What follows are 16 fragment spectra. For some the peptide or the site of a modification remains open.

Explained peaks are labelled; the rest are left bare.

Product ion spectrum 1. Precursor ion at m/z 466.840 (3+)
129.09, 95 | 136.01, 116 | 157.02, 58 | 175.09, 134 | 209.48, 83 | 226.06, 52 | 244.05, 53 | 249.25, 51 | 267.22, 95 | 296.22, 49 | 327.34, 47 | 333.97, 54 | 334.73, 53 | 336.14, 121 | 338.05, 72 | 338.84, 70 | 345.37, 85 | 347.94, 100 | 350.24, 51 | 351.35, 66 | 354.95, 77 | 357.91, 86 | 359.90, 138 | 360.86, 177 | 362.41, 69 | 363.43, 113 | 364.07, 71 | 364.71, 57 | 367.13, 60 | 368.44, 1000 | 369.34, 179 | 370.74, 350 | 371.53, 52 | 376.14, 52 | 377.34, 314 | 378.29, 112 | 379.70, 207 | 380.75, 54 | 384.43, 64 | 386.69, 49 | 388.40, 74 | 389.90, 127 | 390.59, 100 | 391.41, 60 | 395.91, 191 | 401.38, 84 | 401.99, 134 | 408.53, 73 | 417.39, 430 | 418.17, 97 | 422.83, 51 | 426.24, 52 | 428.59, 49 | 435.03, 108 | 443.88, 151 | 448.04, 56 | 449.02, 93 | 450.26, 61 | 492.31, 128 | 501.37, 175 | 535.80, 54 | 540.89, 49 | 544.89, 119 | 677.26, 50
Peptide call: unidentified

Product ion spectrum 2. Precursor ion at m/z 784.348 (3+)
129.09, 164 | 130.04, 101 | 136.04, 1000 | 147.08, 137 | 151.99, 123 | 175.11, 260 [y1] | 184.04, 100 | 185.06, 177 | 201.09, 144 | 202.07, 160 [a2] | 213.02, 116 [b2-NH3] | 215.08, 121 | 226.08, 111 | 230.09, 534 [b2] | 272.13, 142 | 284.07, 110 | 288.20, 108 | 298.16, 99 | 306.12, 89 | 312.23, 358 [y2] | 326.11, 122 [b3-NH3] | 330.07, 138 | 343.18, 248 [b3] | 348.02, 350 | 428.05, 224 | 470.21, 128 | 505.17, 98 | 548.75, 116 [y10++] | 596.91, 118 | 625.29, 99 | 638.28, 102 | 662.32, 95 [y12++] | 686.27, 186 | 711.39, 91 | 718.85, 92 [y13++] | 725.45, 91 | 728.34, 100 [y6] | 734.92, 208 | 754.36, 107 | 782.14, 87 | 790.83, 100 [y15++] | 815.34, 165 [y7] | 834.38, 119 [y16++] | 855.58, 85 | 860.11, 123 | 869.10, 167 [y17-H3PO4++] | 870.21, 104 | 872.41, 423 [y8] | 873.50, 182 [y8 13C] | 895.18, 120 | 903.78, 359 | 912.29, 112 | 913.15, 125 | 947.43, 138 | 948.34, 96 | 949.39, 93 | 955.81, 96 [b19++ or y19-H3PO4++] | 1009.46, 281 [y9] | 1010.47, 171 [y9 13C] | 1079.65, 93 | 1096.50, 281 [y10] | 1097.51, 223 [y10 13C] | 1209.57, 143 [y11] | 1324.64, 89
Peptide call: NDLSSS[Phospho]SGSLNLSHGSSSLEHR
Estimated confidence: 0.60
Other possibilities: NDLSS[Phospho]SSGSLNLSHGSSSLEHR (0.20); NDLS[Phospho]SSSGSLNLSHGSSSLEHR (0.10); NDLSSSS[Phospho]GSLNLSHGSSSLEHR (0.05)
Positional isomers that this scan does not fully resolve.
Taxon: Mus musculus

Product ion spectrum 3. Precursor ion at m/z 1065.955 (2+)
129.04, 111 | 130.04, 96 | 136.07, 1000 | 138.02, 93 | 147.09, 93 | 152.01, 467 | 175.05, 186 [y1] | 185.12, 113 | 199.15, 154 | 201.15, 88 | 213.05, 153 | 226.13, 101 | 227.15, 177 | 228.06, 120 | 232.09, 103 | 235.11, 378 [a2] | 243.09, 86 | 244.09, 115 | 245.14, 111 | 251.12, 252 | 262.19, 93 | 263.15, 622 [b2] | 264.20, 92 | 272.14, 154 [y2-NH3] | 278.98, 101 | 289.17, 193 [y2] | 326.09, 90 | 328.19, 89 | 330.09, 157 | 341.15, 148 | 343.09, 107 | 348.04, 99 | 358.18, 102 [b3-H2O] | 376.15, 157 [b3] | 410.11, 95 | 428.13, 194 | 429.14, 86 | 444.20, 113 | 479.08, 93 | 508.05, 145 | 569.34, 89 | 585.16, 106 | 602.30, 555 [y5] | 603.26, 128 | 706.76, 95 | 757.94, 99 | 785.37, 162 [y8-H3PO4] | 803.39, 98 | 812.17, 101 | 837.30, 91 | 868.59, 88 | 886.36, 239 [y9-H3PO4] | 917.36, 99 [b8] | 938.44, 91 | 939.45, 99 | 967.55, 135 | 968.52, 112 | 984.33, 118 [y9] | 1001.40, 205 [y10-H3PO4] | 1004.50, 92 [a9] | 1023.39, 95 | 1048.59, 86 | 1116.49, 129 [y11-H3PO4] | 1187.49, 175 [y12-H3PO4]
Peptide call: YVLLNDQADDTGGS[Phospho]PSENR
Estimated confidence: 0.85
Other possibilities: YVLLNDQADDT[Phospho]GGSPSENR (0.10)
Positional isomers that this scan does not fully resolve.
Taxon: Mus musculus

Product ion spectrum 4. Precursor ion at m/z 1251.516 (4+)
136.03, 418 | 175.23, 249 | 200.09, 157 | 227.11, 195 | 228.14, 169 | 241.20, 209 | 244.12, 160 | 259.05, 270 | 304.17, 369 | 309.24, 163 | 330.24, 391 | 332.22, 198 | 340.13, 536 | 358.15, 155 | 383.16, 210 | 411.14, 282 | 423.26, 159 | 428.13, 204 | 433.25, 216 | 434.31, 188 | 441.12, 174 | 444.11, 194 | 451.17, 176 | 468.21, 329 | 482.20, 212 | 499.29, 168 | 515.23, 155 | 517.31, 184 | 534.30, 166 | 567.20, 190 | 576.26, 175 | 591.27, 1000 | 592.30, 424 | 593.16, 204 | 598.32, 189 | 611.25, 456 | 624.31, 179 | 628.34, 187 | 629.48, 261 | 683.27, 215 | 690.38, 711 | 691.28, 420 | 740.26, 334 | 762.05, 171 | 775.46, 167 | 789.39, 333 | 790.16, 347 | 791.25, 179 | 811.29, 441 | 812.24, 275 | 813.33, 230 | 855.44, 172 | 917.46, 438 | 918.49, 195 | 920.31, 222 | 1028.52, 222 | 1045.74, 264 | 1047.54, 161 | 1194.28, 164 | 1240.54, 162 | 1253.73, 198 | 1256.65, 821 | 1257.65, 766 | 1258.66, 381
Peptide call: no peptide assigned

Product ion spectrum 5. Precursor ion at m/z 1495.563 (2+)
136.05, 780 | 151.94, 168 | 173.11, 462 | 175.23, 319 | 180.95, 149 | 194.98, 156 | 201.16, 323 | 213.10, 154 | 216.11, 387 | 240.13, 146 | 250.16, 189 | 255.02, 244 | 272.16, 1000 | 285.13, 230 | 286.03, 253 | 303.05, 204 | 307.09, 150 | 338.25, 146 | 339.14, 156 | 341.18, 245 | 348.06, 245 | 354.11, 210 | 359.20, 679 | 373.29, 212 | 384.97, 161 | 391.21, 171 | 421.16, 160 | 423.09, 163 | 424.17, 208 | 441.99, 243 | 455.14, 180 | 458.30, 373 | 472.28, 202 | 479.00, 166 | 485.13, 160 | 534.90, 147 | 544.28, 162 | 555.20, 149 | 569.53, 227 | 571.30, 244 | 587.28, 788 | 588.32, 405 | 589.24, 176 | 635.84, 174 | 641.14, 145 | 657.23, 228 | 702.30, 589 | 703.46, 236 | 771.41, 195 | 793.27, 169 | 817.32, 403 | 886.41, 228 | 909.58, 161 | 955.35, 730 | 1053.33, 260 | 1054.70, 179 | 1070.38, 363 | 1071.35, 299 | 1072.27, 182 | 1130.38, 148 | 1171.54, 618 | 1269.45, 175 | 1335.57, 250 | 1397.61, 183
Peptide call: not identified

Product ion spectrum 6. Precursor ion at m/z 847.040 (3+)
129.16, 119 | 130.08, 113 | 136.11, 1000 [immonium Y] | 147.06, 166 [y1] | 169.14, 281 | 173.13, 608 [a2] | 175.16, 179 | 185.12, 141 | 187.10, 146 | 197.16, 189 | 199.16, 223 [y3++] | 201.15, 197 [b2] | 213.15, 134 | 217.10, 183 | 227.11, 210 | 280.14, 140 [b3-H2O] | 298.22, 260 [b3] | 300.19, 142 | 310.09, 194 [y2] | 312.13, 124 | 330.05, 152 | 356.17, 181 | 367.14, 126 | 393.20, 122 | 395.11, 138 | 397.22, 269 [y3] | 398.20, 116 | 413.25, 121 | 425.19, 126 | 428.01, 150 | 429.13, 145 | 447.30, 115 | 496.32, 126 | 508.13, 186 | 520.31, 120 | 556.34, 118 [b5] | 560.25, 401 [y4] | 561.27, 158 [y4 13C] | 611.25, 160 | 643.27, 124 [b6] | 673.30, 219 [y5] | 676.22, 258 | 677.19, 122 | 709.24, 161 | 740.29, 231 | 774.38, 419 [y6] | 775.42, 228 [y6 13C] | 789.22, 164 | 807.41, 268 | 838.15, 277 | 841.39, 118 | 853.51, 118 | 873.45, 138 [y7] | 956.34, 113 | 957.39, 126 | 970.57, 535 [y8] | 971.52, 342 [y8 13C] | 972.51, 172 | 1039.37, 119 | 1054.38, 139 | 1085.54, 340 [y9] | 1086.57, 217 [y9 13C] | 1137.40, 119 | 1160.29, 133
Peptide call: SLPEESGEETDT[Phospho]VDPVTLYSYK
Estimated confidence: 0.40
Other possibilities: SLPEES[Phospho]GEETDTVDPVTLYSYK (0.35); SLPEESGEET[Phospho]DTVDPVTLYSYK (0.20)
Positional isomers that this scan does not fully resolve.
Taxon: Mus musculus

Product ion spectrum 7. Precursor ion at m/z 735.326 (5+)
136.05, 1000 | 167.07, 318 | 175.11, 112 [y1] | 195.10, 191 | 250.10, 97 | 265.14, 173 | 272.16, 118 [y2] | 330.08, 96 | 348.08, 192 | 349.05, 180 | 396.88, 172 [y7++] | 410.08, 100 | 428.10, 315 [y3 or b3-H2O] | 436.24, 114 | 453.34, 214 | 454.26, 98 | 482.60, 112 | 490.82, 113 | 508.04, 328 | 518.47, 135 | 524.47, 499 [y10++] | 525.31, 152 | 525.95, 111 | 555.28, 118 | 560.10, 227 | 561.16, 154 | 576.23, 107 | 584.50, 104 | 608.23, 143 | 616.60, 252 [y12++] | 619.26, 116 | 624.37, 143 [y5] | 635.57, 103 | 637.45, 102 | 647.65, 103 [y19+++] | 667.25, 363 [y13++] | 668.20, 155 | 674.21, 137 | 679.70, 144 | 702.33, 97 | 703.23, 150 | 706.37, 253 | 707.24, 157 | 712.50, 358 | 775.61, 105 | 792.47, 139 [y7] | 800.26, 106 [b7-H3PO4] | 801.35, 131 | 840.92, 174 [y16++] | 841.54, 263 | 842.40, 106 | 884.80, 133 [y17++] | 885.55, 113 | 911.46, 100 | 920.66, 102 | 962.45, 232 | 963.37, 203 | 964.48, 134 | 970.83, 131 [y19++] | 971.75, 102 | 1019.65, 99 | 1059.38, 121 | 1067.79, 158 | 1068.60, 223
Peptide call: T[Phospho]PS[Phospho]PPEEPS[Phospho]PLPS[Phospho]PTASPNHTLAPASPAPVRPR
Estimated confidence: 0.40
Other possibilities: T[Phospho]PS[Phospho]PPEEPS[Phospho]PLPSPTAS[Phospho]PNHTLAPASPAPVRPR (0.20); T[Phospho]PS[Phospho]PPEEPSPLPS[Phospho]PTAS[Phospho]PNHTLAPASPAPVRPR (0.20); TPS[Phospho]PPEEPS[Phospho]PLPS[Phospho]PTAS[Phospho]PNHTLAPASPAPVRPR (0.05); another sequence or form (0.15)
Positional isomers that this scan does not fully resolve.

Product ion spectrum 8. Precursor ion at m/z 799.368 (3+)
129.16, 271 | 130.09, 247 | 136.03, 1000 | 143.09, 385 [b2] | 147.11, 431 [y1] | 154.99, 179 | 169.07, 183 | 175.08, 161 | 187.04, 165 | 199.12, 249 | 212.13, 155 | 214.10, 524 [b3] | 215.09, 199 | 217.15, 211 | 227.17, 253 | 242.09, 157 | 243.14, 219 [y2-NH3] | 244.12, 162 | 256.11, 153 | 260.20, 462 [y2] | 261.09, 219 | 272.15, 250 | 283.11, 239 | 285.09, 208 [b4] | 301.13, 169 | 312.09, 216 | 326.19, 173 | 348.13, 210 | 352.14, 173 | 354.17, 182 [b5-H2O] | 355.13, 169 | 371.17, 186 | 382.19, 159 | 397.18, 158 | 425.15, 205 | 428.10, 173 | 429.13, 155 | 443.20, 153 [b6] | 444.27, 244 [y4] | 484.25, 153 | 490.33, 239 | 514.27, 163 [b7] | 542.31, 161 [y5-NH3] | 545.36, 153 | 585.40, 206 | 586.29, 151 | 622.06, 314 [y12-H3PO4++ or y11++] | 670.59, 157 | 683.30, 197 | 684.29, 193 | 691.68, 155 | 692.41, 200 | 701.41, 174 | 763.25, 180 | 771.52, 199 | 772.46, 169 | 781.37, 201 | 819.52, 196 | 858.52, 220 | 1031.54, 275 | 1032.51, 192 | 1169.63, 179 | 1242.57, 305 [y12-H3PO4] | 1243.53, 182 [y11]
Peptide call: AAAASAAEAGIATPGTEDS[Phospho]DDALLK
Estimated confidence: 0.85
Other possibilities: AAAASAAEAGIATPGT[Phospho]EDSDDALLK (0.10)
Positional isomers that this scan does not fully resolve.
Taxon: Mus musculus

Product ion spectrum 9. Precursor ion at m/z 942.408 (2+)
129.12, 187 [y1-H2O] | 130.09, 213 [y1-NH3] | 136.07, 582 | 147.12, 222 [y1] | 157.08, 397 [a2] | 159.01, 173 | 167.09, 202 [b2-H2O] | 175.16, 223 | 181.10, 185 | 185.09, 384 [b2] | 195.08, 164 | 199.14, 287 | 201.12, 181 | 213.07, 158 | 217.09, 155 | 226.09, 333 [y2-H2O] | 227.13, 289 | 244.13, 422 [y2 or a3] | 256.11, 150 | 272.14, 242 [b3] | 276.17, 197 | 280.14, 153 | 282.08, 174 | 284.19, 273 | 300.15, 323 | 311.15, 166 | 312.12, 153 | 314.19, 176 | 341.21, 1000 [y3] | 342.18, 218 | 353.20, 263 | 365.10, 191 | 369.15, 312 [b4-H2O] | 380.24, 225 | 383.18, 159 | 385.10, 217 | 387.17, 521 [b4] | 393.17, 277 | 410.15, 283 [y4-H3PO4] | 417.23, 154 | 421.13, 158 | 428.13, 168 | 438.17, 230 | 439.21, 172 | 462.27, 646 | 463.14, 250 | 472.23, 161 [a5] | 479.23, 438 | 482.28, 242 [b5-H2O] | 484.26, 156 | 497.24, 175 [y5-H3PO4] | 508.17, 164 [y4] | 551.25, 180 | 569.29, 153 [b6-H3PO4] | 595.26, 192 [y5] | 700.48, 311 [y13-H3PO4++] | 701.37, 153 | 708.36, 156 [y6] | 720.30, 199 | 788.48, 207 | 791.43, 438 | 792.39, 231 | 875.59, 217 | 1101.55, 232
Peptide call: SPSDLS[Phospho]PESPVLSS[Phospho]PPK
Estimated confidence: 0.65
Other possibilities: SPSDLSPES[Phospho]PVLSS[Phospho]PPK (0.20); SPSDLS[Phospho]PESPVLS[Phospho]SPPK (0.10)
Positional isomers that this scan does not fully resolve.
Taxon: Mus musculus

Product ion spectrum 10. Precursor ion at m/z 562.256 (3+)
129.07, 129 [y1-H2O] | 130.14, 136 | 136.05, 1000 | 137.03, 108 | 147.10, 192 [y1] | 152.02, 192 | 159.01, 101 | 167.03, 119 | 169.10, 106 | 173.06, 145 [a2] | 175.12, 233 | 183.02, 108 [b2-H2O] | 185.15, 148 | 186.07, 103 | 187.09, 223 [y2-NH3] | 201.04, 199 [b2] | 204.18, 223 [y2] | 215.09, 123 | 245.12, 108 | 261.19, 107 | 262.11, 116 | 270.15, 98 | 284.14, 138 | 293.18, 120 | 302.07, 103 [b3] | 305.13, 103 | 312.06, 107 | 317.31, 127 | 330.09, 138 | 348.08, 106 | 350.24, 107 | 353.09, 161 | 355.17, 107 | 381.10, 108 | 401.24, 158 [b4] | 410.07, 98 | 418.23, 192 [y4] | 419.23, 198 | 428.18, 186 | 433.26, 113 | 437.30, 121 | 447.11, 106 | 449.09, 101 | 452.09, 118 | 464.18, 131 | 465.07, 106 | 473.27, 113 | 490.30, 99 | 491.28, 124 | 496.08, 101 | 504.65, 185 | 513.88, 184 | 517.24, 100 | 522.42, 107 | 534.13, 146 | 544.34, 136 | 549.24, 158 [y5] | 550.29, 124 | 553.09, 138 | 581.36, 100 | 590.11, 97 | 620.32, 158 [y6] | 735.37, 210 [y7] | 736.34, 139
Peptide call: AETVS[Phospho]PGEVDAMTLGK
Estimated confidence: 0.98
Taxon: Mus musculus

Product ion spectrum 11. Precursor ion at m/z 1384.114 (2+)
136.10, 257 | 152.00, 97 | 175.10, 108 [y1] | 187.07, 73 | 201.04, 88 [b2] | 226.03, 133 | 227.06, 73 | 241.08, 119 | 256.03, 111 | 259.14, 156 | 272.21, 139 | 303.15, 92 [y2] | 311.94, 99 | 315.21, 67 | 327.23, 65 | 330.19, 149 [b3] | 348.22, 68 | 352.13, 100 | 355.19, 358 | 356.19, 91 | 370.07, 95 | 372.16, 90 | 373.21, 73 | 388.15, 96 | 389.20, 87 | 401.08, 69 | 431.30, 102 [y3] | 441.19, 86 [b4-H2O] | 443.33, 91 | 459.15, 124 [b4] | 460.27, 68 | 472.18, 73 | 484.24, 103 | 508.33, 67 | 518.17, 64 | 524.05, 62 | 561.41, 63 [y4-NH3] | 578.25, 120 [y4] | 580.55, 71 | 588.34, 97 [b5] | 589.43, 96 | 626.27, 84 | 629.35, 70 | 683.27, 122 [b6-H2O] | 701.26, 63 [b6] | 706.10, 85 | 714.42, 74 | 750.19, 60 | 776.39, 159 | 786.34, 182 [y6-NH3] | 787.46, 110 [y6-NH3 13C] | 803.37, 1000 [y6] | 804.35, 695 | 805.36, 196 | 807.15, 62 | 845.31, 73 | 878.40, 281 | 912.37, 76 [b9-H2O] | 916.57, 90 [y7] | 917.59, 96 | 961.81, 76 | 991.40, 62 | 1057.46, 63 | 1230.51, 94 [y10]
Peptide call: EAEEELAASGGQS[Phospho]PTGEQIPQFQQR
Estimated confidence: 0.75
Other possibilities: EAEEELAAS[Phospho]GGQSPTGEQIPQFQQR (0.15); EAEEELAASGGQSPT[Phospho]GEQIPQFQQR (0.10)
Positional isomers that this scan does not fully resolve.
Taxon: Mus musculus

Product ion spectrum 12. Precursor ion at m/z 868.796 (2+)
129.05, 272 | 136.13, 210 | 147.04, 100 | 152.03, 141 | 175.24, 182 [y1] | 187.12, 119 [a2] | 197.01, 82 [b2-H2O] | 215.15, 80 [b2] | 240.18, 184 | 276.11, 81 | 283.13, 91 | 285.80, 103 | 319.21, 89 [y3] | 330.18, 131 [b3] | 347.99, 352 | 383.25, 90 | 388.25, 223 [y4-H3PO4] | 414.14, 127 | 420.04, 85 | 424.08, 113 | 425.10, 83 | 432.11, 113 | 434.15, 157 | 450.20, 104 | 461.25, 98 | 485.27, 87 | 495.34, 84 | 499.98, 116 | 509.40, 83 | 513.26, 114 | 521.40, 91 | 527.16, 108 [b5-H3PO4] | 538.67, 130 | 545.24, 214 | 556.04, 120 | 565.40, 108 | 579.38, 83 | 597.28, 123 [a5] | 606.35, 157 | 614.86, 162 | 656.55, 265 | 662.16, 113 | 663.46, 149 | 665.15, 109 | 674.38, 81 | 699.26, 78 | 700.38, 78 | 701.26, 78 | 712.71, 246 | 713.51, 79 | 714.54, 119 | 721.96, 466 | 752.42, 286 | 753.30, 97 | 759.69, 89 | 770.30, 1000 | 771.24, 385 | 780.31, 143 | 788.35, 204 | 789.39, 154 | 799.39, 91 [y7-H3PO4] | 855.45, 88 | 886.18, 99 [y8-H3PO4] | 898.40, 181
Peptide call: ITDS[Phospho]QKSS[Phospho]EDS[Phospho]GSR
Estimated confidence: 0.30
Other possibilities: ITDSQKS[Phospho]S[Phospho]EDS[Phospho]GSR (0.20); ITDS[Phospho]QKS[Phospho]SEDS[Phospho]GSR (0.20); ITDS[Phospho]QKS[Phospho]S[Phospho]EDSGSR (0.15); another sequence or form (0.15)
Positional isomers that this scan does not fully resolve.
Taxon: Mus musculus

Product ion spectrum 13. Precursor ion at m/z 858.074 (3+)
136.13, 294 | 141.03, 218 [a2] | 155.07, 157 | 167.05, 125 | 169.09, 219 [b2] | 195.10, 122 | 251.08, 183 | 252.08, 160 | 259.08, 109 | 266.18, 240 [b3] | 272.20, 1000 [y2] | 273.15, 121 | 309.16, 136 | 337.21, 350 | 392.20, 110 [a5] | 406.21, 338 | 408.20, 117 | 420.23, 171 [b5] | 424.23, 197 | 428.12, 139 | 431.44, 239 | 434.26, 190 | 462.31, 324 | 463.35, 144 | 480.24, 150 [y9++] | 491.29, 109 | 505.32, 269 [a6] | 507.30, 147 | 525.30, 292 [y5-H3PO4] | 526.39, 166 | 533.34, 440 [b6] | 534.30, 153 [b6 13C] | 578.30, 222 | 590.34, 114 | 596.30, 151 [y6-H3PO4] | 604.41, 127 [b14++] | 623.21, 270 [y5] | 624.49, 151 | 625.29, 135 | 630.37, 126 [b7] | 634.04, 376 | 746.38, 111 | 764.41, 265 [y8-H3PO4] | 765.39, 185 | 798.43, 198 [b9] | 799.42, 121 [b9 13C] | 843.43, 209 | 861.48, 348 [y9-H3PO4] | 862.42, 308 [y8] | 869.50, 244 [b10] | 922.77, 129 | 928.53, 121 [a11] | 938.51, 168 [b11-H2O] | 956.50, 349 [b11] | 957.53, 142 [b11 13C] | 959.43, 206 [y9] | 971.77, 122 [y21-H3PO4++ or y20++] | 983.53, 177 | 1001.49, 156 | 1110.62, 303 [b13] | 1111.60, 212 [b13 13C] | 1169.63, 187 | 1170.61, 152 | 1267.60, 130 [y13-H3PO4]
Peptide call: APPGPLPPAASPGPPAAS[Phospho]PPAAPSS[Phospho]PR
Estimated confidence: 0.90
Other possibilities: APPGPLPPAASPGPPAAS[Phospho]PPAAPS[Phospho]SPR (0.05)
Positional isomers that this scan does not fully resolve.
Taxon: Mus musculus

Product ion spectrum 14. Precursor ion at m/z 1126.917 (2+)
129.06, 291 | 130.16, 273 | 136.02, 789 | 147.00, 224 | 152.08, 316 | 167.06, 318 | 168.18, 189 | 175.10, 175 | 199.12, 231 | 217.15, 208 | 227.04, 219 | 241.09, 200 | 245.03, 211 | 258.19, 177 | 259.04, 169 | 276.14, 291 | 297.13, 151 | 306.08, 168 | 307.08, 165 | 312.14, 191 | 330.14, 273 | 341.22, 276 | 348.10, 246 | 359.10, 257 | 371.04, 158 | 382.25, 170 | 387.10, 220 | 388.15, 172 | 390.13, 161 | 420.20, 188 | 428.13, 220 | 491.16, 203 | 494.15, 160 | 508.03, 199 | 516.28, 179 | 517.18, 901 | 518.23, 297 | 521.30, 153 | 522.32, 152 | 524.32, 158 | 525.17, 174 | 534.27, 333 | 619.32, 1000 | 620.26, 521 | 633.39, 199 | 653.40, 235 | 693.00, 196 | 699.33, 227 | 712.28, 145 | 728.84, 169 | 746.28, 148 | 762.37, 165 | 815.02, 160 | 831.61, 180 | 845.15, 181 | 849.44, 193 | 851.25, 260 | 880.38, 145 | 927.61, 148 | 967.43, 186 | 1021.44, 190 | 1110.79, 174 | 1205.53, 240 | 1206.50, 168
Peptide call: no reliable match

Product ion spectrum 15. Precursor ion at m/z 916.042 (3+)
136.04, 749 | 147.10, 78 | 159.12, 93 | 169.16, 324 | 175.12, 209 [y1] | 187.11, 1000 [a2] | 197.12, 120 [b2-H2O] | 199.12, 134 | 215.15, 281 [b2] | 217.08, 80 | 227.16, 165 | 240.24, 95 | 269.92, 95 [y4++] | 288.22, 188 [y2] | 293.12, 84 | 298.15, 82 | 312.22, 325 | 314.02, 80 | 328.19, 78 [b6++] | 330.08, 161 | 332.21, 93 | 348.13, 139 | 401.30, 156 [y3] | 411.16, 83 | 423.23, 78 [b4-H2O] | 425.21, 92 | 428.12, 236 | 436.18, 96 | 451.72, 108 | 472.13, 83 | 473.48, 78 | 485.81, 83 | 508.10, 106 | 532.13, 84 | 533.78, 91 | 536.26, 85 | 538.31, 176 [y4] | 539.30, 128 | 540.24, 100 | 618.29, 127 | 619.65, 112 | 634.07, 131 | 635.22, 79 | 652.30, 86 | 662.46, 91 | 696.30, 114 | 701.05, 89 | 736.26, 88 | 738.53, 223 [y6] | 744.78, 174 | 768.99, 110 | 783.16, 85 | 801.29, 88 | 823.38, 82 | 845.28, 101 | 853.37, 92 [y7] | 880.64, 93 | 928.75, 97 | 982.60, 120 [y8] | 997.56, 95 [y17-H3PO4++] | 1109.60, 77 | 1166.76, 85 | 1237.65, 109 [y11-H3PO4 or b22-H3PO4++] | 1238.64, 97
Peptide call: TLEPVDT[Phospho]EEDSDAS[Phospho]DEDSLHLLR
Estimated confidence: 0.50
Other possibilities: TLEPVDTEEDS[Phospho]DAS[Phospho]DEDSLHLLR (0.40)
Positional isomers that this scan does not fully resolve.
Taxon: Mus musculus

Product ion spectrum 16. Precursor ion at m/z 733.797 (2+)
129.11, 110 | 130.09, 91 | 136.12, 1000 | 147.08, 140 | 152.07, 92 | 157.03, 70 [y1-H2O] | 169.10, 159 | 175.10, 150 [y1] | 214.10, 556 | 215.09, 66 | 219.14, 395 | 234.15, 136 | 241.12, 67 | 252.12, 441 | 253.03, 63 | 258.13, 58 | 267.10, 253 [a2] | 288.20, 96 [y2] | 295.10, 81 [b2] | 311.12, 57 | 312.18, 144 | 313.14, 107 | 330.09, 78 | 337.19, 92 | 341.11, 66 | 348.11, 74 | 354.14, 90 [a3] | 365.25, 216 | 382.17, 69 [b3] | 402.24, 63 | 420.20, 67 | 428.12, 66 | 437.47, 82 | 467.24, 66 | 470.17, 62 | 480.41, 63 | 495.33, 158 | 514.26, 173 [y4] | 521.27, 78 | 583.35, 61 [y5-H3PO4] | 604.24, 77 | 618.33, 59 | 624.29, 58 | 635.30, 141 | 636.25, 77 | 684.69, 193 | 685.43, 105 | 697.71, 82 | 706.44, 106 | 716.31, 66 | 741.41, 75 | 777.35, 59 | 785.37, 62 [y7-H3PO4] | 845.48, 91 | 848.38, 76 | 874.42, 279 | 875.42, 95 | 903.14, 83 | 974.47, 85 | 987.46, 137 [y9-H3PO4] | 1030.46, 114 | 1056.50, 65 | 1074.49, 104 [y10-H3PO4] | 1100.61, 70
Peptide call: YMSSDTTS[Phospho]PELR
Estimated confidence: 0.95
Taxon: Mus musculus

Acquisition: The analysed material came from Mus musculus. Spectrometer: Orbitrap Fusion Lumos. Expect fragment mass errors of up to 0.5 m/z.